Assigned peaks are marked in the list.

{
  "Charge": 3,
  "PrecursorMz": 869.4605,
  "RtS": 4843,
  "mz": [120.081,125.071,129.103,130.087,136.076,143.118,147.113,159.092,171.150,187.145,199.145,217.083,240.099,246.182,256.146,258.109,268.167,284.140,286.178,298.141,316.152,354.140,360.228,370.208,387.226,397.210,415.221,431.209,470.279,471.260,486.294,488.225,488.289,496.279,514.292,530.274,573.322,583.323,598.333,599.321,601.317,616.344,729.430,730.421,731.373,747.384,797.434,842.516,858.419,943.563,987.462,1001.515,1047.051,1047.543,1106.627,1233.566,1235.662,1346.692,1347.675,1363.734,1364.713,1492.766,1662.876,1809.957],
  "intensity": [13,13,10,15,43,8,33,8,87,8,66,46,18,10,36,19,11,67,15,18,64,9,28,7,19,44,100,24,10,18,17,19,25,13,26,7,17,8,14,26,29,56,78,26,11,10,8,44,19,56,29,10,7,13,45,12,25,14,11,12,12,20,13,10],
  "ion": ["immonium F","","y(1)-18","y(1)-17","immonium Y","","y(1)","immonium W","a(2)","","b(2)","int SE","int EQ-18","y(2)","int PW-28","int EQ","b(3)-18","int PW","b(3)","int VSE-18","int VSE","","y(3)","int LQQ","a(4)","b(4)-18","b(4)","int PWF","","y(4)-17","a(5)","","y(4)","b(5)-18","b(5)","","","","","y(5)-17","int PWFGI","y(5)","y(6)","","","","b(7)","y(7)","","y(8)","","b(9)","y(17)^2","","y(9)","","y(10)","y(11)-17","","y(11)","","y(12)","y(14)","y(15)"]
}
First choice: VVSEVPWFGIEQEYTLLQQNVK (0.90)
Monoisotopic mass: 2605.3428 Da; Precursor mass error: +6.5 ppm; Intensity explained: 84%; Bonds covered: 19 of 21

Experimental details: The protein sample was treated with trypsin for digestion. Ion dissociation was performed by HCD.